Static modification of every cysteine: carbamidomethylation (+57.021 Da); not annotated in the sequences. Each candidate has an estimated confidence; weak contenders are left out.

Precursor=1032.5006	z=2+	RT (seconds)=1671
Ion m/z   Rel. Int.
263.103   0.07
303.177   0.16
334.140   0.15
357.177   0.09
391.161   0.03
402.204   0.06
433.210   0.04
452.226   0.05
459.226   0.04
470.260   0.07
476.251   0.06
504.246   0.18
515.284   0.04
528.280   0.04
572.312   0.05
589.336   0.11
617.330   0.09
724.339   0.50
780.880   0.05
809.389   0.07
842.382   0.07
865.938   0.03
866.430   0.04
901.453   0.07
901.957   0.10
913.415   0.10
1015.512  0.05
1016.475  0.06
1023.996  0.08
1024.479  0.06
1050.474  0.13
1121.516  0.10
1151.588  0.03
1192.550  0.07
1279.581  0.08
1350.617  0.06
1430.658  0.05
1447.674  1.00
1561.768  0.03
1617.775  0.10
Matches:
#1 FDALGLPASAAHANFENYR, confident
Mods: none | Chemical formula: C93H134N26O28 | Precursor mass error: +0.3 ppm | Matched intensity: 83% | Backbone bonds with an ion: 13 of 18 | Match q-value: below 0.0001
Labelled peaks: b2 = 263.10; b3 = 334.14; internal DALG = 357.18; internal NFE = 391.16; y3 = 452.23; a5 = 476.25; b5 = 504.25; a6 = 589.34; b6 = 617.33; y13^2 = 724.34; y14^2 = 780.88; y15^2 = 809.39; y6 = 842.38; y16^2 = 865.94; y17^2 = 901.45; y17^2 13C = 901.96; y7 = 913.42; prec-NH3^2 = 1024.00; y8 = 1050.47; y9 = 1121.52; b12 = 1151.59; y10 = 1192.55; y11 = 1279.58; y12 = 1350.62; y13-NH3 = 1430.66; y13 = 1447.67; y15 = 1617.78

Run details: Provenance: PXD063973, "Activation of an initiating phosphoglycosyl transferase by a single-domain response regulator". Taxonomy: Myxococcus xanthus DK 1622. Recorded for this sample: strain: DK1622 background; material: cells. The proteins had been digested by trypsin. Spectra were acquired by HCD fragmentation; the instrument was Orbitrap Exploris 480.